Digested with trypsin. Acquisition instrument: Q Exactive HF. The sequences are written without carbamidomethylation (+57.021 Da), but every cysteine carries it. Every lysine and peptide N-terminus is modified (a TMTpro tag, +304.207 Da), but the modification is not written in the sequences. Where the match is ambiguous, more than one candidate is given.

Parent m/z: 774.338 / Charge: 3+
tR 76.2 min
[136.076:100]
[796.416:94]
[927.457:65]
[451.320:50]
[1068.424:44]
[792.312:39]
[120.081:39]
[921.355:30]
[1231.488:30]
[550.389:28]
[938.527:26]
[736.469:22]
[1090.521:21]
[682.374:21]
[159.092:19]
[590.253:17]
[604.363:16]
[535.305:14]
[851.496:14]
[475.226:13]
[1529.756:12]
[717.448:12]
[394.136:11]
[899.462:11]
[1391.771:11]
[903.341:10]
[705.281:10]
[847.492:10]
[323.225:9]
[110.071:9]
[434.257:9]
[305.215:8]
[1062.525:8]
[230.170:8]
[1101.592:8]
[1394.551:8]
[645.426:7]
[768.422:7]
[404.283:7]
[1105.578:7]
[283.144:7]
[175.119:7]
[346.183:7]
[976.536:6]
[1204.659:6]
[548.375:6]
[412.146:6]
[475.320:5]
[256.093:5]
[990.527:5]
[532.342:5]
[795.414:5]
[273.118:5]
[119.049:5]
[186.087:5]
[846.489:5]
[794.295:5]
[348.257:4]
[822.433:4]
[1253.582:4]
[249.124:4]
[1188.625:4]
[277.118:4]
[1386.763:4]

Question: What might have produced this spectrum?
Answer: ETFNMYYFESDDENGR
Estimated confidence: 0.99

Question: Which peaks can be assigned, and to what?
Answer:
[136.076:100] immonium Y
[796.416:94] b4
[927.457:65] b5
[451.320:50] unknown
[1068.424:44] y9
[792.312:39] y7
[120.081:39] immonium F
[921.355:30] y8
[1231.488:30] y10
[550.389:28] unknown
[938.527:26] unknown
[736.469:22] unknown
[1090.521:21] b6
[682.374:21] b3
[159.092:19] unknown
[590.253:17] y5
[604.363:16] unknown
[535.305:14] b2
[851.496:14] unknown
[475.226:13] y4
[1529.756:12] unknown
[717.448:12] unknown
[394.136:11] unknown
[899.462:11] a5
[1391.771:11] unknown
[903.341:10] y8-18
[705.281:10] y6
[847.492:10] unknown
[323.225:9] unknown
[110.071:9] unknown
[434.257:9] b1
[305.215:8] intact tag
[1062.525:8] a6
[230.170:8] unknown
[1101.592:8] unknown
[1394.551:8] y11
[645.426:7] unknown
[768.422:7] a4
[404.283:7] unknown
[1105.578:7] unknown
[283.144:7] unknown
[175.119:7] y1
[346.183:7] y3
[976.536:6] unknown
[1204.659:6] unknown
[548.375:6] unknown
[412.146:6] unknown
[475.320:5] unknown
[256.093:5] unknown
[990.527:5] unknown
[532.342:5] unknown
[795.414:5] unknown
[273.118:5] unknown
[119.049:5] unknown
[186.087:5] unknown
[846.489:5] unknown
[794.295:5] unknown
[348.257:4] unknown
[822.433:4] unknown
[1253.582:4] b7
[249.124:4] int(TF)
[1188.625:4] unknown
[277.118:4] int(FE)
[1386.763:4] unknown

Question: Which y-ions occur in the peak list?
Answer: y1, y3, y4, y5, y6, y7, y8, y9, y10 and y11.

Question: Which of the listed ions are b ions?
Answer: b1, b2, b3, b4, b5, b6 and b7.